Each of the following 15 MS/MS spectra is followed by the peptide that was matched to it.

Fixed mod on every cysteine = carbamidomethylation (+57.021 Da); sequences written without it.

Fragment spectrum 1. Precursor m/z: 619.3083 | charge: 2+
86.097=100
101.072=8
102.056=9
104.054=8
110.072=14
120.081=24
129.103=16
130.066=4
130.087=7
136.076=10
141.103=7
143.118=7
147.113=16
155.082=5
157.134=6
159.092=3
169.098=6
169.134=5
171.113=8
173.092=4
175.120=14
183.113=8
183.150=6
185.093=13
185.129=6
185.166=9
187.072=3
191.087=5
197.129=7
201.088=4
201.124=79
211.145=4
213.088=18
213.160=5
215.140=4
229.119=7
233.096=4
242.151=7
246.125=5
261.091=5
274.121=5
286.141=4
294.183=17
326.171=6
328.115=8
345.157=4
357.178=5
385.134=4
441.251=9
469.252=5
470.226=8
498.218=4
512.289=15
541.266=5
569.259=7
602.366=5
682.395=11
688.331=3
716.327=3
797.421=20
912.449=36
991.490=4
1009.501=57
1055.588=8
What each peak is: 147.113 is y1; 294.183 is y2; 441.251 is y3; 512.289 is y4; 682.395 is y6; 797.421 is y7; 912.449 is y8; 1009.501 is y9; 229.119 is b2; 326.171 is b3; 129.103 is y1-18; 130.087 is y1-17; 991.490 is y9-18; 201.124 is a2; 143.118 is GI-28 internal; 157.134 is IA-28 internal; 171.113 is GI internal; 183.150 is LP-28 internal; 185.093 is PD-28 internal; 185.129 is IA internal; 211.145 is LP internal; 213.088 is PD internal; 242.151 is GIA internal; 286.141 is DGI internal; 328.115 is PDD internal; 357.178 is DGIA internal; 385.134 is PDDG internal; 498.218 is PDDGI internal; 569.259 is PDDGIA internal; 86.097 is imm L/I; 120.081 is imm F
Proposed sequence: DLPDDGIAFFK
Chance of being right: 99%
Error: -0.5 ppm
Taxon: Streptomyces rimosus

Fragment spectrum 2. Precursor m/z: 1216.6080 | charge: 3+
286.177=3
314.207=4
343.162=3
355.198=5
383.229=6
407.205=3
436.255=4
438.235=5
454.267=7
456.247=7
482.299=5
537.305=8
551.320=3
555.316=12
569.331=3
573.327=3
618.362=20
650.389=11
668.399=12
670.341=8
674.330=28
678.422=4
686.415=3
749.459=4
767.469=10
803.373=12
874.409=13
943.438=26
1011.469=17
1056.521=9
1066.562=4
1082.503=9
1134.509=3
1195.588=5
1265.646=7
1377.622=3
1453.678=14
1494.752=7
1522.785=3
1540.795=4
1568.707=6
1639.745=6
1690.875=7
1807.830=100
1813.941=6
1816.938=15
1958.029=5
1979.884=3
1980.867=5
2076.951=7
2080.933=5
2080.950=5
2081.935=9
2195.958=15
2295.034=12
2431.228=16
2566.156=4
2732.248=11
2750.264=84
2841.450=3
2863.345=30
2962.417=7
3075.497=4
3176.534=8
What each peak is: 674.330 is y5; 803.373 is y6; 874.409 is y7; 1011.469 is y8; 1082.503 is y9; 1195.588 is y10; 1453.678 is y12; 1568.707 is y13; 1639.745 is y14; 1807.830 is y16; 1979.884 is y18; 2080.933 is y19; 2195.958 is y20; 2295.034 is y21; 2566.156 is y24; 2750.264 is y26; 2863.345 is y27; 2962.417 is y28; 3075.497 is y29; 3176.534 is y30; 286.177 is b3; 573.327 is b6; 686.415 is b7; 2732.248 is y26-18; 355.198 is b4-18; 454.267 is b5-18; 555.316 is b6-18; 668.399 is b7-18; 767.469 is b8-18; 314.207 is VTL internal; 343.162 is PSGT internal; 456.247 is PSGTI internal; 2081.935 is y19 isotope
Proposed sequence: TLASVTLVLPSGTIVDTGDPAADEELAHAEPELCR
Chance of being right: 99%
Error: -0.4 ppm
Taxon: Streptomyces rimosus

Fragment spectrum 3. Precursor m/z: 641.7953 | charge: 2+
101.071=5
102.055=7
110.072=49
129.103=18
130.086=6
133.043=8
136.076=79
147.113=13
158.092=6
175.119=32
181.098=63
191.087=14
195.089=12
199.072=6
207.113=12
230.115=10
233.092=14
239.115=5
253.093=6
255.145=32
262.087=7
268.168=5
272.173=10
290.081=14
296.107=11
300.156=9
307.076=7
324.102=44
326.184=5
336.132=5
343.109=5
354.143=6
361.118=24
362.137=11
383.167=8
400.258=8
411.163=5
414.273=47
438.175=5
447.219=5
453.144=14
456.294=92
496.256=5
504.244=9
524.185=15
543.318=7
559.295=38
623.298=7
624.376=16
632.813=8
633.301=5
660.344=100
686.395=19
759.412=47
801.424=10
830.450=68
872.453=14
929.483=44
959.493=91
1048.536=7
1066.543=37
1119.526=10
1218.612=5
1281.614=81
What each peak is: 175.119 is y1; 559.295 is y5; 660.344 is y6; 759.412 is y7; 830.450 is y8; 959.493 is y9; 1119.526 is y10; 324.102 is b2; 453.144 is b3; 524.185 is b4; 158.092 is y1-17; 296.107 is a2; 262.087 is CE-28 internal; 290.081 is CE internal; 300.156 is EAV internal; 343.109 is CEA-18 internal; 361.118 is CEA internal; 101.071 is imm Q; 102.055 is imm E; 133.043 is imm C(cam); 136.076 is imm Y
Proposed sequence: YCEAVTGQQAR
Chance of being right: 99%
Error: -0.9 ppm
Taxon: Streptomyces rimosus

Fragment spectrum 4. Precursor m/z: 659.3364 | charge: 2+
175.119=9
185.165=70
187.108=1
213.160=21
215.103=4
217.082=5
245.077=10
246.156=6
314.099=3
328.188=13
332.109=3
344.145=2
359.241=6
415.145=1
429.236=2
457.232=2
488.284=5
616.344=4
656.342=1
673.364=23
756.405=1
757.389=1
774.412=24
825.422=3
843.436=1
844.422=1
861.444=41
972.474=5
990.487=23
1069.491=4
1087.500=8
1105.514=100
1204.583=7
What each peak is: 175.119 is y1; 246.156 is y2; 359.241 is y3; 488.284 is y4; 616.344 is y5; 673.364 is y6; 774.412 is y7; 861.444 is y8; 990.487 is y9; 1105.514 is y10; 1204.583 is y11; 213.160 is b2; 328.188 is b3; 457.232 is b4; 656.342 is y6-17; 756.405 is y7-18; 757.389 is y7-17; 843.436 is y8-18; 844.422 is y8-17; 972.474 is y9-18; 1087.500 is y10-18; 185.165 is a2; 429.236 is a4; 187.108 is VD-28 internal; 215.103 is VD internal; 217.082 is ES internal; 245.077 is DE internal; 314.099 is DES-18 internal; 332.109 is DES internal; 344.145 is VDE internal
Proposed sequence: LVDESTGQELAR
Chance of being right: 99%
Error: +0.8 ppm
Taxon: Streptomyces rimosus

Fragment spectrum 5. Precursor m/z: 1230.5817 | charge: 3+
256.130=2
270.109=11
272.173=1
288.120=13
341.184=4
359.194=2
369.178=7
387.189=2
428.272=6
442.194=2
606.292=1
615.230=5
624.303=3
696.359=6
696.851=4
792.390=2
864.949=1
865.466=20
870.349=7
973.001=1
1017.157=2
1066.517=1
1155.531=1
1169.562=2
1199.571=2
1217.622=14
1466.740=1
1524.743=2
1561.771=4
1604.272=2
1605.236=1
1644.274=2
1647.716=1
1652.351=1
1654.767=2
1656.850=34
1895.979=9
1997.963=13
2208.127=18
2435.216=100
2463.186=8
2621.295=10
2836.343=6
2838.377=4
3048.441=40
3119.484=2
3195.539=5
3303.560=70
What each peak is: 272.173 is y2; 428.272 is y3; 865.466 is y8; 696.359 is y14^2; 1656.850 is y17; 1895.979 is y20; 2208.127 is y24; 1217.622 is y26^2; 2836.343 is y30; 3048.441 is y32; 3119.484 is y33; 3303.560 is y35; 288.120 is b3; 387.189 is b4; 270.109 is b3-18; 369.178 is b4-18; 624.303 is b7-18; 359.194 is a4; 256.130 is PSA internal; 615.230 is PDTDAD internal
Proposed sequence: ADTVPSAPDTDADPEPSGAPAAPPAPGTAAEPPGADRPR
Chance of being right: 90%
Error: -0.2 ppm
Taxon: Streptomyces rimosus

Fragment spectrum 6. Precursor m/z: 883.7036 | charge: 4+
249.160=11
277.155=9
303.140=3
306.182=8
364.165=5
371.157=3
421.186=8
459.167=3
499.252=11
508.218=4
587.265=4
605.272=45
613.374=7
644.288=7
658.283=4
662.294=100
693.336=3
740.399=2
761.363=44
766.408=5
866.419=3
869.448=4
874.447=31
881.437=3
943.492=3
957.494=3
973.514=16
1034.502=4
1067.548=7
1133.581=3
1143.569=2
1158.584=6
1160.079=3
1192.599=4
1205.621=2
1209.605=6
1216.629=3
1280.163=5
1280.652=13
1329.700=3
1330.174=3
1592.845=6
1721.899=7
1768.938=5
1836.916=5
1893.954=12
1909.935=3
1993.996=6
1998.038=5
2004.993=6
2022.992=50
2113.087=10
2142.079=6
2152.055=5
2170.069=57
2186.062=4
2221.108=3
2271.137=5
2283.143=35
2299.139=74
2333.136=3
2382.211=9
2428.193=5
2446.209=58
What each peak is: 364.165 is y3; 421.186 is y4; 508.218 is y5; 605.272 is y6; 303.140 is y6^2; 662.294 is y7; 761.363 is y8; 874.447 is y9; 973.514 is y10; 277.155 is b2; 943.492 is b9; 1998.038 is b18; 2113.087 is b19; 2299.139 is b21; 2446.209 is b22; 587.265 is y6-18; 644.288 is y7-18; 2428.193 is b22-18; 249.160 is a2; 2271.137 is a21; 371.157 is PGSE internal; 459.167 is PSGCG internal; 499.252 is PGSEK internal
Proposed sequence: IYPGSEKPAVDKLDIEIEDGEFLVLVGPSGCGK
Chance of being right: 90%
Error: -0.0 ppm
Taxon: Streptomyces rimosus

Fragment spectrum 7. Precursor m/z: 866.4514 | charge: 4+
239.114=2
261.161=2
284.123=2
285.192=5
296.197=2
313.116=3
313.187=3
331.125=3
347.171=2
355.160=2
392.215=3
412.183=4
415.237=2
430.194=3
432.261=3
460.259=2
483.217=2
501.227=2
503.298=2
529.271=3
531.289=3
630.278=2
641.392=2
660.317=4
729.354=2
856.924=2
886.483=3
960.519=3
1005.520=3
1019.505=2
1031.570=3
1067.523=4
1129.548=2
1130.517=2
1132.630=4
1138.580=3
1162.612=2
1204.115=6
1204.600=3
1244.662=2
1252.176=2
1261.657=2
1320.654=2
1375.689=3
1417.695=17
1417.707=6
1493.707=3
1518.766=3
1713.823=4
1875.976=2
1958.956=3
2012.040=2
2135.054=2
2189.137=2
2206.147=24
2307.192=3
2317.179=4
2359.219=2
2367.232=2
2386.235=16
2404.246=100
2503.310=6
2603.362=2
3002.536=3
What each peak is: 392.215 is y4; 529.271 is y5; 660.317 is y6; 886.483 is y8; 1518.766 is y14; 1005.520 is y18^2; 2206.147 is y20; 2307.192 is y21; 2404.246 is y22; 2503.310 is y23; 1252.176 is y23^2; 313.187 is b4; 460.259 is b5; 531.289 is b6; 2189.137 is y20-17; 2386.235 is y22-18; 1138.580 is b12-18; 2317.179 is b22-17; 285.192 is a4; 432.261 is a5; 503.298 is a6; 239.114 is HT internal; 261.161 is LF internal; 313.116 is DNT-18 internal; 331.125 is DNT internal; 430.194 is VDNT internal
Proposed sequence: AGALFAVDNTVPTPVHTRPFELGADLIMHSGTK
Chance of being right: 90%
Error: -0.0 ppm
Taxon: Streptomyces rimosus

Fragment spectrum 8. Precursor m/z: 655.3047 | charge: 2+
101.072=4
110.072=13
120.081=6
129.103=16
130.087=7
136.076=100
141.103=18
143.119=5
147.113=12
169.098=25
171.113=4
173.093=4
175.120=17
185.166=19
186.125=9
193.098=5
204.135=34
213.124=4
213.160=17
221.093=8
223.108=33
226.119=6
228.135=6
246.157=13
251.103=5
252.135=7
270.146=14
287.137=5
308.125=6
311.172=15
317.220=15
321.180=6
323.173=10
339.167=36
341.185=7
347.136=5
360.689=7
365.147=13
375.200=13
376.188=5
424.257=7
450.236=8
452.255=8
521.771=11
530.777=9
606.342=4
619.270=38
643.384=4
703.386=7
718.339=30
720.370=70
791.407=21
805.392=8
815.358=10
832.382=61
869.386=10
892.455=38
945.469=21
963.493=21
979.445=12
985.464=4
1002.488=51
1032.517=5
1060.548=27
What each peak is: 175.120 is y1; 246.157 is y2; 375.200 is y3; 619.270 is y5; 718.339 is y6; 832.382 is y7; 945.469 is y8; 1002.488 is y9; 308.125 is b3; 365.147 is b4; 815.358 is y7-17; 985.464 is y9-17; 347.136 is b4-18; 136.076 is imm Y
Proposed sequence: SGYGLNVEDEAR
Chance of being right: 99%
Error: +0.2 ppm
Taxon: Streptomyces rimosus

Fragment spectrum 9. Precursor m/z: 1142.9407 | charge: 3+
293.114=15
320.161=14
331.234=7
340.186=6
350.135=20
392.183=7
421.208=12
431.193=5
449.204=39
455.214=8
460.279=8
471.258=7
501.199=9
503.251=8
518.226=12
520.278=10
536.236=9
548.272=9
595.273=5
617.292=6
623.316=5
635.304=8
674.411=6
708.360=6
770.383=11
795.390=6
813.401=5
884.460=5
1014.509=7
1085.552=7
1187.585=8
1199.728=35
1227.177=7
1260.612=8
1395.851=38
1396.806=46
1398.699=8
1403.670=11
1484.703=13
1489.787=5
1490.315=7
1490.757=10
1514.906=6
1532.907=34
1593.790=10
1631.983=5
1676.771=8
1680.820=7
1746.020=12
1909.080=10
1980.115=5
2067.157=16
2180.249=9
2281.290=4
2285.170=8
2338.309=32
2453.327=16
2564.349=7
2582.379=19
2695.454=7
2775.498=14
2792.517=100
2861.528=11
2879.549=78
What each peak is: 331.234 is y3; 460.279 is y4; 674.411 is y6; 1199.728 is y11; 1395.851 is y13; 1532.907 is y14; 1631.983 is y15; 1746.020 is y16; 1909.080 is y17; 1980.115 is y18; 2067.157 is y19; 2180.249 is y20; 2281.290 is y21; 2338.309 is y22; 2453.327 is y23; 1227.177 is y23^2; 2582.379 is y24; 2695.454 is y25; 2792.517 is y26; 2879.549 is y27; 320.161 is b3; 449.204 is b4; 548.272 is b5; 635.304 is b6; 1514.906 is y14-18; 2564.349 is y24-18; 2775.498 is y26-17; 2861.528 is y27-18; 431.193 is b4-18; 617.292 is b6-18; 421.208 is a4; 520.278 is a5; 293.114 is YE internal; 340.186 is PLE internal; 350.135 is GYE internal; 392.183 is YEV internal; 455.214 is PLED internal
Proposed sequence: VGYEVSPLEDGTLSAYNVHPVPLTTLTIEALK
Chance of being right: 99%
Error: +1.0 ppm
Taxon: Streptomyces rimosus

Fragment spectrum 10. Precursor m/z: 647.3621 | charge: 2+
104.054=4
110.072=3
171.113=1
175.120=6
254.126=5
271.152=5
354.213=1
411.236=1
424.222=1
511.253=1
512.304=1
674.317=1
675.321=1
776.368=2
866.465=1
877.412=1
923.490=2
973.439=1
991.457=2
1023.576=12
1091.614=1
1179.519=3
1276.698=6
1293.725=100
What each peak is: 175.120 is y1; 1023.576 is y10; 271.152 is b2; 866.465 is b8; 923.490 is b9; 354.213 is y3-17; 411.236 is y4-17; 254.126 is b2-17; 1293.725 is p
Proposed sequence: NRPGGVVWGPVR
Chance of being right: 90%
Error: -0.4 ppm
Taxon: Streptomyces rimosus

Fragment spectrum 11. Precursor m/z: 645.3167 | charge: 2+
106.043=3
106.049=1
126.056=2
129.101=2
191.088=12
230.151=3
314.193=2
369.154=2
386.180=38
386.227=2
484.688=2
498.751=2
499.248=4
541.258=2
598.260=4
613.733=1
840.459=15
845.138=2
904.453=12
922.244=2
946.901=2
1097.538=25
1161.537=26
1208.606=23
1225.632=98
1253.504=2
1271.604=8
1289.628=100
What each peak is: 904.453 is y7; 386.180 is b3; 598.260 is b5; 498.751 is b8^2; 129.101 is y1-18; 230.151 is y2-64; 840.459 is y7-64; 369.154 is b3-17; 1289.628 is p
Proposed sequence: RNDPDRLEM[Oxidation]K
Chance of being right: 90%
Error: -0.4 ppm
Taxon: Streptomyces rimosus

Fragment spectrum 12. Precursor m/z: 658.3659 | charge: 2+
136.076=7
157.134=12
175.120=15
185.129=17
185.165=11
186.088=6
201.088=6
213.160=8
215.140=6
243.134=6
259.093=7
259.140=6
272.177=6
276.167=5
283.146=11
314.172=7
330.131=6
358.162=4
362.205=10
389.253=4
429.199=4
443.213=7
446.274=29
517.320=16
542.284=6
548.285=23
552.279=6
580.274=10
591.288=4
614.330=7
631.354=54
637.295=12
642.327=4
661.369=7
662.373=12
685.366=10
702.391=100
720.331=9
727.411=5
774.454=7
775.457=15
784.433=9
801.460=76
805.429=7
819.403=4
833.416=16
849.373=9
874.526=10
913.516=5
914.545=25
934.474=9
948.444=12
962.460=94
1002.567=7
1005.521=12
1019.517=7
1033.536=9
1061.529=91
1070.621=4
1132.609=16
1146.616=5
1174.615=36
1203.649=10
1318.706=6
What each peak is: 362.205 is y3; 548.285 is y4; 661.369 is y5; 774.454 is y6; 1002.567 is y8; 185.129 is b2; 314.172 is b3; 443.213 is b4; 542.284 is b5; 157.134 is a2
Proposed sequence: IAEEVIIWNTK
Chance of being right: 90%
Error: -0.8 ppm
Taxon: Streptomyces rimosus

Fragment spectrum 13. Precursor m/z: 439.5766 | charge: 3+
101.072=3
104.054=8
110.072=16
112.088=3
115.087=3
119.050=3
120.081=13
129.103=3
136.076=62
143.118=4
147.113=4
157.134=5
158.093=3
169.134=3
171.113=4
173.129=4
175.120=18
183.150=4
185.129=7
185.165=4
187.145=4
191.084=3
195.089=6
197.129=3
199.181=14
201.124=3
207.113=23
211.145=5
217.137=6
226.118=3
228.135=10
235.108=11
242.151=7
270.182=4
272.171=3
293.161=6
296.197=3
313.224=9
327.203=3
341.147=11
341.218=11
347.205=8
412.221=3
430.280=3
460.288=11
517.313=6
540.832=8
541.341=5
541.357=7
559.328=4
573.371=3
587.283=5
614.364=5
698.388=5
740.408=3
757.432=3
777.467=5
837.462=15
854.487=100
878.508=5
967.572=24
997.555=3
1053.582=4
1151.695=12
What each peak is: 175.120 is y1; 347.205 is y3; 460.288 is y4; 573.371 is y5; 777.467 is y7; 878.508 is y8; 158.093 is y1-17; 997.555 is y9-18; 217.137 is a2; 104.054 is imm M; 110.072 is imm H; 112.088 is imm R-17; 120.081 is imm F
Proposed sequence: MIGHTGFLLTAR
Chance of being right: 99%
Error: +0.7 ppm
Taxon: Streptomyces rimosus

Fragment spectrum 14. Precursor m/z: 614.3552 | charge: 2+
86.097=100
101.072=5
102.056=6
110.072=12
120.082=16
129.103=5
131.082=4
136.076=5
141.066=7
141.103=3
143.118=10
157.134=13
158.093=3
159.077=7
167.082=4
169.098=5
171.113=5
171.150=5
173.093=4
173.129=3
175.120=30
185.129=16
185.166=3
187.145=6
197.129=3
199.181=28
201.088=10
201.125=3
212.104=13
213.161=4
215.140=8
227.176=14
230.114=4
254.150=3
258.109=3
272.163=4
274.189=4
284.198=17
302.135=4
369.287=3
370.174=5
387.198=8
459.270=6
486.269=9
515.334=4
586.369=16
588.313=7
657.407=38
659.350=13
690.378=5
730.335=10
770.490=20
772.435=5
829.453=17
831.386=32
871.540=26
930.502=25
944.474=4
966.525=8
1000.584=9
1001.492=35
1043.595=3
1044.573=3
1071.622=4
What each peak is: 175.120 is y1; 459.270 is y5; 588.313 is y6; 659.350 is y7; 772.435 is y8; 829.453 is y9; 930.502 is y10; 1043.595 is y11; 185.129 is b2; 158.093 is y1-17; 157.134 is a2; 254.150 is ITG-18 internal; 258.109 is EAG internal; 272.163 is ITG internal; 86.097 is imm L/I; 102.056 is imm E
Proposed sequence: ALITGLAEAGVGR
Chance of being right: 98%
Error: -2.0 ppm
Taxon: Streptomyces rimosus

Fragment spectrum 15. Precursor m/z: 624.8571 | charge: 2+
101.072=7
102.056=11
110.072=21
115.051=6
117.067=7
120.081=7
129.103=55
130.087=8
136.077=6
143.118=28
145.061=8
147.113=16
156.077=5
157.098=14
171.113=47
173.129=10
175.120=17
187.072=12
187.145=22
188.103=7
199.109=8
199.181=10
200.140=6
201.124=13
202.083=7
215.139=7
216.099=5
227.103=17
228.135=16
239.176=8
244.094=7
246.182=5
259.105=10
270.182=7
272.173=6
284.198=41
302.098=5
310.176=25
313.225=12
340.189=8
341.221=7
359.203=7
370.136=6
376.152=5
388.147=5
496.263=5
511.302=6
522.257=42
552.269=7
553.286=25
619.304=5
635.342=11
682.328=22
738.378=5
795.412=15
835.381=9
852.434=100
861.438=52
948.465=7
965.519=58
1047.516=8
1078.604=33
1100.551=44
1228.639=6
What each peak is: 175.120 is y1; 272.173 is y2; 359.203 is y3; 496.263 is y4; 553.286 is y5; 682.328 is y6; 795.412 is y7; 852.434 is y8; 965.519 is y9; 1078.604 is y10; 171.113 is b2; 284.198 is b3; 143.118 is a2; 187.072 is EG internal; 102.056 is imm E; 110.072 is imm H
Proposed sequence: AVLLGLEGHSPR
Chance of being right: 99%
Error: +0.8 ppm
Taxon: Streptomyces rimosus

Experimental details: The sample was sourced from Streptomyces rimosus subsp. rimosus. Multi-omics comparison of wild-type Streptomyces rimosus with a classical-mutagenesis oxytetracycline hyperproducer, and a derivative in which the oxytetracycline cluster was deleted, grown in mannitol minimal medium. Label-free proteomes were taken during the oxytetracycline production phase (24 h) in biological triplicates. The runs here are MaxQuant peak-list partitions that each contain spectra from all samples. Proteins were proteolysed with trypsin. The data come from Q Exactive HF. Fragments with a clear isotope pattern were recalculated as singly charged ions.